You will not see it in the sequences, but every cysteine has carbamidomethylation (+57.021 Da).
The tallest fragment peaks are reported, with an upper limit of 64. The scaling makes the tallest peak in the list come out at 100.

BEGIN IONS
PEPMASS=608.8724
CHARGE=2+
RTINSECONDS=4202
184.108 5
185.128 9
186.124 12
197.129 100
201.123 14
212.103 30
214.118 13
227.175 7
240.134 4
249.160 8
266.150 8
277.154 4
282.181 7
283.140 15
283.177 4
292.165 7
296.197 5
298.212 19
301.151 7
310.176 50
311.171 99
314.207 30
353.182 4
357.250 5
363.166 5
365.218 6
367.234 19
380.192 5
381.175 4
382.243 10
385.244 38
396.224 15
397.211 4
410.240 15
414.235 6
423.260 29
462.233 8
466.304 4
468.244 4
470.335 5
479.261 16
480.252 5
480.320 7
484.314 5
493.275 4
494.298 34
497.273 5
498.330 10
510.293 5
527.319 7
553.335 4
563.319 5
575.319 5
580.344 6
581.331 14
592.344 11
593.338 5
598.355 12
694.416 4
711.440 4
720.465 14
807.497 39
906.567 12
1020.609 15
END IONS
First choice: [+26.0157]-VANVSLLALYK
Probability correct: 90%
Theoretical neutral mass: 1215.7227 Da
Precursor error: +6.2 ppm
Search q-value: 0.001
Taxon: Homo sapiens
Stretches of unproven order: V1-A2, Y10-K11
Fragment matches: LA internal 185.128; NV-CO internal 186.124; b2 197.129; SL internal 201.123; NV internal 214.118; LL internal 227.175; LY-CO internal 249.160; LY internal 277.154; NVS-H2O internal 283.140; a3 283.177; y2-H2O 292.165; SLL-H2O internal 296.197; LLA internal 298.212; NVS internal 301.151; y2 310.176; b3 311.171; SLL internal 314.207; a4 382.243; SLLA internal 385.244; b4 410.240; NVSL internal 414.235; y3 423.260; b5-H2O 479.261; y4 494.298; b5 497.273; b6-H2O 592.344; y6 720.465; y7 807.497; y8 906.567; y9 1020.609

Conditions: Enzyme: trypsin. Mass spectrometer: Q Exactive. Fragmentation method: HCD.